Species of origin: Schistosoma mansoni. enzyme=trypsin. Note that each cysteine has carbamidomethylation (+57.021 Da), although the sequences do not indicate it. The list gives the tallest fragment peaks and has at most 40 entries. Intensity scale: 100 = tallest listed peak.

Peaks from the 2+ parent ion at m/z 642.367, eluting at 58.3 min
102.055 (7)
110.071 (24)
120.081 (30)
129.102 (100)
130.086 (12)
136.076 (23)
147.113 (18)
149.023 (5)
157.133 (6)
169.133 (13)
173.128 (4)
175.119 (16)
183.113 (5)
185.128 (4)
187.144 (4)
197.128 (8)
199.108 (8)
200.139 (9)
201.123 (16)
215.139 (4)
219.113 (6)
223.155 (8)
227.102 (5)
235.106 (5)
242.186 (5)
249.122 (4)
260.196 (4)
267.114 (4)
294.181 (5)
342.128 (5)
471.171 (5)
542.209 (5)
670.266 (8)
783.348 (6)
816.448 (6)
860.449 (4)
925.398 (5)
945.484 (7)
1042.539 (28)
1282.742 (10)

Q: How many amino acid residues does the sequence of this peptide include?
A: Length: 11 residues.

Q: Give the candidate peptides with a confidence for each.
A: LKPEDEAQLLK (confident)

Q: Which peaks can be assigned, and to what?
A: imm. E = 102.055, y1-18 = 129.102, y1-17 = 130.086, y1 = 147.113, b2 = 242.186, y2 = 260.196, y7 = 816.448, y8 = 945.484, y9 = 1042.539

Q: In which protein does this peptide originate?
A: Eukaryotic translation initiation factor 3 subunit L (A0A5K4FC02), residues 149 to 159.

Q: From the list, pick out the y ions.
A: y1, y2, y7, y8 and y9.

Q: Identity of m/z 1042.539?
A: At m/z 1042.539 the ion is y9, which denotes the last 9 residues (PEDEAQLLK), charge 1+.